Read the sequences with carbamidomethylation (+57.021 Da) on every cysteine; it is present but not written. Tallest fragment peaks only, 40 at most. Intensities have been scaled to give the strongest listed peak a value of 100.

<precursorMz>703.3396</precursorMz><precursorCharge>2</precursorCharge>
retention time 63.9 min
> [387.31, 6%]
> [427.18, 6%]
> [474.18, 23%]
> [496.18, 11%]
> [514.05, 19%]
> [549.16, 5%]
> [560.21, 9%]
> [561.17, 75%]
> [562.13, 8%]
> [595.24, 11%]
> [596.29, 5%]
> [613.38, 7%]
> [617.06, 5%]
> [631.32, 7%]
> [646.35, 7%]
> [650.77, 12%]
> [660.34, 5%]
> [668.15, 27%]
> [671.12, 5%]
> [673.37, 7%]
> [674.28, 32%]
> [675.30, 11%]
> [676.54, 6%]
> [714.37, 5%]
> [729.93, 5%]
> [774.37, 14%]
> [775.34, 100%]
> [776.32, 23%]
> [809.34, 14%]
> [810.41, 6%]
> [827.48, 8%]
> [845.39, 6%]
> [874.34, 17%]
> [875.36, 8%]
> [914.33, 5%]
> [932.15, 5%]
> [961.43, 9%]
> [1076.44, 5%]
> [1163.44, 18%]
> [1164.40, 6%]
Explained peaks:
387.31  y3
474.18  y4
561.17  y5
674.28  y6
775.34  y7
874.34  y8
961.43  y9
1076.44  y10
1163.44  y11
631.32  b6
845.39  b8
427.18  b4-H2O
514.05  b5-H2O
613.38  b6-H2O
714.37  b7-H2O
827.48  b8-H2O
914.33  b9-H2O
562.13  y5 iso1
675.30  y6 iso1
776.32  y7 iso1
875.36  y8 iso1
1164.40  y11 iso1
Match: ELSDSVTLSSSDR[Label:13C(6)15N(4)] - 99%
Mods: a heavy SILAC label on R13 | Calculated monoisotopic mass: 1404.6608 Da | Intensity explained: 71% | Bond coverage: 9 of 12 | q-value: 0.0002 | Organism: Homo sapiens | Precursor neutral mass: 1404.665 Da

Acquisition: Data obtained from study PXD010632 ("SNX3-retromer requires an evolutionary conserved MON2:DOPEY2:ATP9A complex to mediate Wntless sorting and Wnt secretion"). The sample under study is from Homo sapiens. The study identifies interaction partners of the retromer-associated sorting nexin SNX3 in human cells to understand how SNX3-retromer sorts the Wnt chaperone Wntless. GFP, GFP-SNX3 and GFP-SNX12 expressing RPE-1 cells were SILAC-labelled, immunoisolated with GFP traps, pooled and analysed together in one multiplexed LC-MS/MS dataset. Conditions of this sample: strain: RPE-1; material: cell lysate; extract: GFP nanotrap immunoprecipitation; silac channels: GFP (light), GFP-SNX3 (medium), GFP-SNX12 (heavy). The proteins had been digested by trypsin. Fragmentation was carried out by CID, with LTQ Orbitrap Velos as the instrument. The fragment scans are low resolution (about ±0.5 m/z).